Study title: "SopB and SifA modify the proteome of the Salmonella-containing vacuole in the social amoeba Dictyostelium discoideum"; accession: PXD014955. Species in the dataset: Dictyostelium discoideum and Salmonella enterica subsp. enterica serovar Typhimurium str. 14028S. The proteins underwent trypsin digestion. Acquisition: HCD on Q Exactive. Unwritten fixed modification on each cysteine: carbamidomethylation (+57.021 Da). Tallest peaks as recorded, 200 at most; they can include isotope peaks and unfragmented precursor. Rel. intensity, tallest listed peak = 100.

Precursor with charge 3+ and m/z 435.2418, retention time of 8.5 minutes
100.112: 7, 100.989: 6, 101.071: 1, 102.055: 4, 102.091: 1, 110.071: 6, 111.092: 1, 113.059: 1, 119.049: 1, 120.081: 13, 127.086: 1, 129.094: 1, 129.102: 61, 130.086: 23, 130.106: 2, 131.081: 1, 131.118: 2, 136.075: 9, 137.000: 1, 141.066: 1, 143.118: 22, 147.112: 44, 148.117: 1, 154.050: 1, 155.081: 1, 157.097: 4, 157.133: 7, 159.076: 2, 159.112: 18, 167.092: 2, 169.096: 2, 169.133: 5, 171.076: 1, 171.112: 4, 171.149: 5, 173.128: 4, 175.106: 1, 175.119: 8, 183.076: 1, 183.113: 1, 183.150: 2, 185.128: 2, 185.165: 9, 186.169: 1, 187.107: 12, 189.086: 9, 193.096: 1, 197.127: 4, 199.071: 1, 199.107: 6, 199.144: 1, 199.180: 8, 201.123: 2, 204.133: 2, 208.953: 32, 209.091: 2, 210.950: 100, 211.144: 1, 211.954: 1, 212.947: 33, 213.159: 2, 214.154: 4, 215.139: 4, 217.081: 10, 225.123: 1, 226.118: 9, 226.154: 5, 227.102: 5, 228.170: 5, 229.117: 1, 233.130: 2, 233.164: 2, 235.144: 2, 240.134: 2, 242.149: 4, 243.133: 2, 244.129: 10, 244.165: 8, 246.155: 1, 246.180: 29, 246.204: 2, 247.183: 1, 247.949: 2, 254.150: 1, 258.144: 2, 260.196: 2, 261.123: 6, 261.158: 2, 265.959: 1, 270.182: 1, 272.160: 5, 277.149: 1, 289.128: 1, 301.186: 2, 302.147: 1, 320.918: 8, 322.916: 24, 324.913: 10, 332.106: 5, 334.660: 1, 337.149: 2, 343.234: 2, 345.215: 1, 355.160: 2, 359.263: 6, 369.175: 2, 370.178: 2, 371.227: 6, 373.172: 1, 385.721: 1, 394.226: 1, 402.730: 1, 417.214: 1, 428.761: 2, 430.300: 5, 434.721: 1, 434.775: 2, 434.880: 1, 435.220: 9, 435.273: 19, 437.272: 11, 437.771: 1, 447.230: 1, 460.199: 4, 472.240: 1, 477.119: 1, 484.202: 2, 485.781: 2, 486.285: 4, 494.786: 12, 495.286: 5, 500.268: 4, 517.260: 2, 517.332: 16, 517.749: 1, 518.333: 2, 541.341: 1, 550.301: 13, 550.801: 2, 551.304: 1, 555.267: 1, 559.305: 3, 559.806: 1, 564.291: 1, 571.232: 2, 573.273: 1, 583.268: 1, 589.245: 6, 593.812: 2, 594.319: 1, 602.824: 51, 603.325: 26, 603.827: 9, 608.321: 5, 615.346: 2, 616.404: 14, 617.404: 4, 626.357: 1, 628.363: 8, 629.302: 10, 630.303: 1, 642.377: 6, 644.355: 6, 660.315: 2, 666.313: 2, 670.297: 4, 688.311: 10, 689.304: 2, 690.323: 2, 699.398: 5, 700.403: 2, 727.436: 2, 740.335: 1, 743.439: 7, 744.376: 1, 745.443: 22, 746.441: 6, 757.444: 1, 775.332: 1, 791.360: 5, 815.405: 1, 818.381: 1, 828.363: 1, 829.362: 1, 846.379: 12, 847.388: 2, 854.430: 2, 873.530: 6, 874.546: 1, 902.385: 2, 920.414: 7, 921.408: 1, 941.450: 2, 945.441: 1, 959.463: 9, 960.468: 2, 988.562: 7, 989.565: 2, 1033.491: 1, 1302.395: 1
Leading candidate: VSEDKEVSAIVK
Est. probability: 99%
PTMs: none
Precursor mass error: +0.4 ppm
Explained intensity: 42%
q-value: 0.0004
Protein match: Tetratricopeptide-like helical domain-containing protein (DDB_G0275075, Q869X1)
Location: 695-706
Protein's organism: Dictyostelium discoideum
Observed mass: 1302.704 Da
Annotated peaks: 102.06 [imm E] | 129.10 [y1-H2O] | 130.09 [y1-NH3] | 130.11 [y1-H2O+i] | 147.11 [y1] | 148.12 [y1+i] | 159.11 [a2] | 169.10 [b2-H2O] | 187.11 [b2] | 228.17 [y2-H2O] | 240.13 [int VSA-H2O] | 246.18 [y2] | 247.18 [y2+i] | 254.15 [int SAI-H2O] | 258.14 [int VSA] | 272.16 [int SAI] | 332.11 [int SED] | 355.16 [int EDK-H2O] | 359.26 [y3] | 371.23 [int VSAI] | 373.17 [int EDK] | 428.76 [y8-NH3²⁺] | 430.30 [y4] | 437.27 [y8²⁺] | 437.77 [y8²⁺+i] | 460.20 [int SEDK] | 472.24 [int DKEV] | 485.78 [y9-H2O²⁺] | 494.79 [y9²⁺] | 495.29 [y9²⁺+i] | 517.33 [y5] | 518.33 [y5+i] | 550.30 [y10-H2O²⁺] | 550.80 [y10-H2O²⁺+i] | 551.30 [y10-H2O²⁺+2i] | 559.31 [y10²⁺] | 559.81 [y10²⁺+i] | 593.81 [y11-H2O²⁺] | 594.32 [y11-H2O²⁺+i] | 602.82 [y11²⁺] | 603.33 [y11²⁺+i] | 603.83 [y11²⁺+2i] | 616.40 [y6] | 617.40 [y6+i] | 660.32 [a6] | 670.30 [b6-H2O] | 688.31 [b6] | 727.44 [y7-H2O] | 745.44 [y7] | 746.44 [y7+i] | 873.53 [y8] | 945.44 [b9] | 988.56 [y9] | 989.57 [y9+i]